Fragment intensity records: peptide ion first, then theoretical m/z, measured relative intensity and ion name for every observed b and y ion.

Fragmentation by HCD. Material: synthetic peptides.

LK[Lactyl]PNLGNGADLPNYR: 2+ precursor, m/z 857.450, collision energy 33
[175.119,779] (y1)
[314.207,220] (b2)
[338.182,65] (y2)
[405.229,101] (b7^2)
[549.278,339] (y4)
[595.302,85] (y11^2)
[662.362,428] (y5)
[700.849,353] (y13^2)
[905.448,206] (y8)
[1019.490,143] (y9)
[1076.512,523] (y10)
[1189.596,193] (y11)
[1400.692,999] (y13)

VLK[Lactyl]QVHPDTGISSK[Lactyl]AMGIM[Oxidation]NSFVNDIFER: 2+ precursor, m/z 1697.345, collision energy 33
[175.119,304] (y1)
[213.160,40] (b2)
[304.162,61] (y2)
[413.276,710] (b3)
[451.230,141] (y3)
[541.334,654] (b4)
[564.314,851] (y4)
[640.403,554] (b5)
[679.341,117] (y5)
[777.462,999] (b6)
[793.384,202] (y6)
[892.452,138] (y7)
[989.541,270] (b8)
[1039.521,130] (y8)
[1090.589,68] (b9)
[1126.553,117] (y9)
[1147.611,62] (b10)
[1240.596,111] (y10)
[1260.695,160] (b11)
[1309.117,65] (y23^2)
[1347.727,47] (b12)
[1377.647,121] (y24^2)
[1387.631,48] (y11)
[1427.181,32] (y25^2)
[1557.737,56] (y13)
[1634.875,41] (b14)
[1705.912,67] (b15)
[1759.814,48] (y15)

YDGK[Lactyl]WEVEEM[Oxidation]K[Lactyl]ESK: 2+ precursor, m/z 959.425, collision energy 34
[147.113,524] (y1)
[234.145,485] (y2)
[279.098,631] (b2)
[536.235,366] (b4)
[563.304,594] (y4)
[722.314,394] (b5)
[839.382,681] (y6)
[950.425,255] (b7)
[968.424,542] (y7)
[1067.493,857] (y8)
[1196.535,999] (y9)
[1382.614,974] (y10)

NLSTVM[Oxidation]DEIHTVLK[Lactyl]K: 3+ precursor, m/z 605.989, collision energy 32
[147.113,505] (y1)
[228.134,999] (b2)
[315.166,136] (b3)
[347.229,585] (y2)
[399.248,191] (y6^2)
[455.790,46] (y7^2)
[460.313,302] (y3)
[520.311,101] (y8^2)
[559.381,189] (y4)
[577.824,39] (y9^2)
[651.342,542] (y10^2)
[660.429,202] (y5)
[700.876,195] (y11^2)
[751.400,357] (y12^2)
[794.916,731] (y13^2)
[797.488,389] (y6)
[906.387,7] (b8)
[910.572,159] (y7)
[1039.615,168] (y8)
[1154.642,204] (y9)
[1301.677,9] (y10)
[1400.745,8] (y11)

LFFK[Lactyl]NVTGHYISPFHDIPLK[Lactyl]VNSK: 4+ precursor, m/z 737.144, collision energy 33
[147.113,74] (y1)
[234.145,111] (y2)
[261.160,331] (b2)
[348.188,366] (y3)
[408.228,22] (b3)
[408.231,22] (y10^3)
[411.231,30] (b6^2)
[429.258,121] (y7^2)
[447.256,152] (y4)
[611.843,125] (y10^2)
[647.372,106] (y5)
[659.328,56] (b16^3)
[733.904,75] (y12^2)
[760.456,62] (y6)
[777.420,90] (y13^2)
[780.078,49] (y20^3)
[833.962,25] (y14^2)
[846.783,110] (y21^3)
[857.509,999] (y7)
[895.806,142] (y22^3)
[944.829,27] (y23^3)
[970.593,164] (y8)
[984.023,67] (y16^2)
[1012.534,80] (y17^2)
[1063.057,170] (y18^2)
[1085.620,208] (y9)
[1112.592,68] (y19^2)
[1116.584,43] (b9)
[1169.613,158] (y20^2)
[1222.679,59] (y10)
[1279.647,39] (b10)
[1466.800,94] (y12)
[1553.832,63] (y13)
[1829.980,26] (y15)

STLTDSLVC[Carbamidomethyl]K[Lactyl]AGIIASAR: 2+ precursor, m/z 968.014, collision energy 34
[175.119,256] (y1)
[189.087,193] (b2)
[246.156,131] (y2)
[302.171,87] (b3)
[333.188,369] (y3)
[403.219,154] (b4)
[404.225,663] (y4)
[479.788,4] (y9^2)
[517.309,679] (y5)
[518.246,96] (b5)
[605.278,130] (b6)
[630.393,145] (y6)
[687.415,991] (y7)
[709.863,3] (b13^2)
[718.362,95] (b7)
[758.452,999] (y8)
[801.924,5] (b15^2)
[817.430,55] (b8)
[958.568,644] (y9)
[1305.635,7] (b12)

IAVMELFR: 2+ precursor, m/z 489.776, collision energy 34
[175.119,300] (y1)
[185.128,763] (b2)
[284.197,91] (b3)
[322.187,65] (y2)
[435.271,265] (y3)
[564.314,522] (y4)
[695.354,999] (y5)
[794.423,981] (y6)
[865.460,885] (y7)

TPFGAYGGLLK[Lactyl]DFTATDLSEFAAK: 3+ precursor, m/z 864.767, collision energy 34
[145.097,73] (y3^2)
[147.113,205] (y1)
[199.108,99] (b2)
[218.150,249] (y2)
[289.187,300] (y3)
[346.176,95] (b3)
[403.198,124] (b4)
[436.255,452] (y4)
[474.235,261] (b5)
[565.298,208] (y5)
[589.316,26] (b11^2)
[637.298,214] (b6)
[646.830,24] (b12^2)
[652.330,462] (y6)
[694.320,92] (b7)
[751.341,230] (b8)
[765.414,409] (y7)
[770.888,58] (b14^2)
[864.425,760] (b9)
[880.441,474] (y8)
[977.509,800] (b10)
[978.502,442] (y18^2)
[981.489,999] (y9)
[1052.526,799] (y10)
[1153.573,644] (y11)
[1177.625,202] (b11)
[1292.652,456] (b12)
[1300.642,193] (y12)
[1415.669,296] (y13)
[1615.785,58] (y14)

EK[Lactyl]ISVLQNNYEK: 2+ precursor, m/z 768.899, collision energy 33
[147.113,297] (y1)
[276.155,69] (y2)
[330.166,908] (b2)
[439.219,116] (y3)
[443.250,187] (b3)
[530.282,55] (b4)
[553.262,140] (y4)
[604.320,72] (y10^2)
[667.305,327] (y5)
[795.363,274] (y6)
[908.447,645] (y7)
[1007.516,196] (y8)
[1094.548,999] (y9)
[1207.632,447] (y10)

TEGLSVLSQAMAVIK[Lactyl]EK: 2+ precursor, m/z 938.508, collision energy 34
[147.113,61] (y1)
[231.098,460] (b2)
[276.155,133] (y2)
[288.119,999] (b3)
[401.203,130] (b4)
[476.271,768] (y3)
[488.235,67] (b5)
[587.304,81] (b6)
[589.356,628] (y4)
[688.424,289] (y5)
[700.388,22] (b7)
[759.461,312] (y6)
[787.420,12] (b8)
[890.502,317] (y7)
[915.478,11] (b9)
[961.539,338] (y8)
[986.515,35] (b10)
[1089.597,159] (y9)
[1176.629,695] (y10)
[1188.593,8] (b12)
[1289.713,551] (y11)
[1388.782,139] (y12)
[1475.814,216] (y13)
[1645.919,25] (y15)

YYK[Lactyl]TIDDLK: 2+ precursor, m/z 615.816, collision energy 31
[147.113,700] (y1)
[260.197,659] (y2)
[302.171,321] (y5^2)
[371.195,65] (b5^2)
[375.224,182] (y3)
[452.753,299] (y7^2)
[490.251,191] (y4)
[527.250,410] (b3)
[534.285,178] (y8^2)
[603.335,60] (y5)
[704.383,893] (y6)
[741.382,94] (b5)
[904.499,999] (y7)
[1067.562,234] (y8)

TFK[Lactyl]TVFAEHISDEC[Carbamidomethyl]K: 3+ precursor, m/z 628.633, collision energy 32
[147.113,915] (y1)
[218.597,16] (y3^2)
[249.123,988] (b2)
[307.143,153] (y2)
[325.181,78] (b5^2)
[449.239,999] (b3)
[550.287,120] (b4)
[567.285,6] (b9^2)
[623.827,17] (b10^2)
[867.461,64] (b7)
[891.922,8] (y14^2)
[1133.563,36] (b9)
[1635.768,19] (y13)

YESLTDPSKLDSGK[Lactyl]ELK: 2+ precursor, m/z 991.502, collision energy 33
[147.113,422] (y1)
[260.197,472] (y2)
[293.113,880] (b2)
[380.145,922] (b3)
[389.239,123] (y3)
[493.229,74] (b4)
[588.827,62] (y10^2)
[589.356,44] (y4)
[637.354,301] (y11^2)
[646.377,162] (y5)
[709.304,123] (b6)
[733.409,553] (y6)
[745.391,55] (y13^2)
[848.436,281] (y7)
[961.520,258] (y8)
[1089.615,102] (y9)
[1134.568,44] (b10)
[1176.647,79] (y10)
[1249.595,91] (b11)
[1273.700,999] (y11)
[1388.727,161] (y12)
[1393.648,80] (b13)
[1489.774,164] (y13)